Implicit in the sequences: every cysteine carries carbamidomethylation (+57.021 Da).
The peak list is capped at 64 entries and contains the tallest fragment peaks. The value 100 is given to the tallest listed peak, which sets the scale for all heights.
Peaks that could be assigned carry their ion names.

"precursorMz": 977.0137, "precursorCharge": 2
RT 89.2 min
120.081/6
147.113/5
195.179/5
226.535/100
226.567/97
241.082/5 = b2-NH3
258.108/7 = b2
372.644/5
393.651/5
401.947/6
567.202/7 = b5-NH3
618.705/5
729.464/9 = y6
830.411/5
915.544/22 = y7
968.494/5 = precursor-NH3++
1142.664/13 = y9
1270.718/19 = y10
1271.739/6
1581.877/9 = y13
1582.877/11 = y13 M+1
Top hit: QENPDVQQVWVQTLLR (very likely, 90%)
PTMs: none
Theoretical neutral mass: 1952.0116 Da
Mass error: +0.7 ppm
Share of listed intensity explained: 31%
Bonds covered: 6 of 15
Source protein: Glutamate decarboxylase (FOMPIDRAFT_1056929, S8ESI2)
Order not shown by the fragments: Q1-E2, P4-V6, Q8-V9, V11-R16

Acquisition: Sample: Fomitopsis pinicola. Digestion protease: trypsin. What were the spectra measured on? Orbitrap Exploris 480.